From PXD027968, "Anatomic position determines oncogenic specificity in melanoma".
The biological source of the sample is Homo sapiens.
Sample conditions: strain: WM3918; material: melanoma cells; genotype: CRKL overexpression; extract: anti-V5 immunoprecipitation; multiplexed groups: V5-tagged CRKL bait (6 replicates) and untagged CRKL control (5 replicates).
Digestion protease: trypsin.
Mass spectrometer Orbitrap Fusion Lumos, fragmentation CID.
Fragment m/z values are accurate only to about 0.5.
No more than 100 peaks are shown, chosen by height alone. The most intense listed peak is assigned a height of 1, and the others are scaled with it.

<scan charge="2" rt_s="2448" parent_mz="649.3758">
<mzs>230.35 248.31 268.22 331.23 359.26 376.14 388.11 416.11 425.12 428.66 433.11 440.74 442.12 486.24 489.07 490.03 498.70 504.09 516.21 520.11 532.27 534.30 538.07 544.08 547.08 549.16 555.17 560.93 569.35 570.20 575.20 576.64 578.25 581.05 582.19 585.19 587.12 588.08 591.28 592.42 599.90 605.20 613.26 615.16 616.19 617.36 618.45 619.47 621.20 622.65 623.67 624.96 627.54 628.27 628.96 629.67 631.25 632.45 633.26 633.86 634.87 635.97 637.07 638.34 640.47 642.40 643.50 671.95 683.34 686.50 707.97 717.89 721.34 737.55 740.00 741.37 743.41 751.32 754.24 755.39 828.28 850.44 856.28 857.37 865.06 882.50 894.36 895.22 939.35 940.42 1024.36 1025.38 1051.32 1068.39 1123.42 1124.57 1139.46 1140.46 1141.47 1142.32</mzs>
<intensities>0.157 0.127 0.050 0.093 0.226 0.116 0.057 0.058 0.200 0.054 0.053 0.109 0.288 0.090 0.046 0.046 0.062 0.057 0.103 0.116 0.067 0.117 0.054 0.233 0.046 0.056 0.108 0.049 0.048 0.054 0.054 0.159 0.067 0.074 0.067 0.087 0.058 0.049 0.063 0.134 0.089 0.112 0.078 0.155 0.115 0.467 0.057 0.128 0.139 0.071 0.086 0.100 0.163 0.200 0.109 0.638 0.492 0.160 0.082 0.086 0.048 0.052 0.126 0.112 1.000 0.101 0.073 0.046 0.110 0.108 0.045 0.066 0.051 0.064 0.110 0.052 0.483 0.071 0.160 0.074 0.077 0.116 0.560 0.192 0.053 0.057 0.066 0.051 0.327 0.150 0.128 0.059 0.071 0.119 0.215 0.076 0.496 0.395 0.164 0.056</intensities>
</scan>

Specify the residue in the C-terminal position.
R, that is, arginine.

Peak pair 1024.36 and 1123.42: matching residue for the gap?
The residue mass of valine (V) is 99.07, which matches the gap of 99.06.

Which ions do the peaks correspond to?
y4 = 442.12; y5 = 555.17; y6 = 683.34; y7 = 754.24; y9 = 939.35; b2 = 416.11; b3 = 544.08; b4 = 615.16; b5 = 743.41; b6 = 856.28; b8 = 1024.36; b9 = 1123.42; y4-NH3 = 425.12; y5-NH3 = 538.07; a2 = 388.11; a3 = 516.21; a4 = 587.12; a6 = 828.28; p-H2O++ = 640.47; y7 M+1 = 755.39; b6 M+1 = 857.37; y9 M+1 = 940.42; b8 M+1 = 1025.38; b9 M+1 = 1124.57

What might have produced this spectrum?
[TMT6plex]-EGQAQLPAVR - 99%

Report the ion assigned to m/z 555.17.
The signal at m/z 555.17 corresponds to y5, namely the last 5 residues (LPAVR), charge 1+.